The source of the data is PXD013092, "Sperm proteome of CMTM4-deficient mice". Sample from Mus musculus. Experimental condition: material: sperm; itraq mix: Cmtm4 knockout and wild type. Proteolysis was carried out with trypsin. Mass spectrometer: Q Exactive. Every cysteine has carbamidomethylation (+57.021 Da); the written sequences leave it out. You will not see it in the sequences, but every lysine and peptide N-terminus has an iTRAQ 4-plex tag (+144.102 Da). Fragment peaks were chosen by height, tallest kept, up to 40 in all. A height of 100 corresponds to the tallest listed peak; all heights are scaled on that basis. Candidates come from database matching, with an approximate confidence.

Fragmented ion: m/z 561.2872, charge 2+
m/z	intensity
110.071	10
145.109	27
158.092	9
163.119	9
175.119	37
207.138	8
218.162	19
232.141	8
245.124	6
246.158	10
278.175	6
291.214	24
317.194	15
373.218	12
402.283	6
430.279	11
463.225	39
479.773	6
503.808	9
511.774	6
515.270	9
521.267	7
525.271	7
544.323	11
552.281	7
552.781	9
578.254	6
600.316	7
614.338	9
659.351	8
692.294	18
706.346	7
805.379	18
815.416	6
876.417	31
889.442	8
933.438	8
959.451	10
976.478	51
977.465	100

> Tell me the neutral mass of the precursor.
1120.560 Da [(m/z − 1.00728) × 2].

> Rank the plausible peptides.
{"TAINDNSSR": "99%"}

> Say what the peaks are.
{"tag ion": 145.109, "y1-NH3": 158.092, "y1": 175.119, "a1": 218.162, "y2-NH3": 245.124, "b1": 246.158, "b2": 317.194, "a3": 402.283, "b3": 430.279, "y4": 463.225, "b4": 544.323, "p-H2O 2+": 552.281, "p-NH3 2+": 552.781, "y5": 578.254, "b5": 659.351, "y6": 692.294, "y7": 805.379, "y8": 876.417}

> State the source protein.
Myosin-IIIb (Myo3b, Q1EG27), residues 471 to 479.

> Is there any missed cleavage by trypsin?
Count: 0.

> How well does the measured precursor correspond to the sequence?
The deviation from the calculated m/z of 561.2870 is +0.4 ppm.

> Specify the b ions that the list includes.
b1, b2, b3, b4 and b5.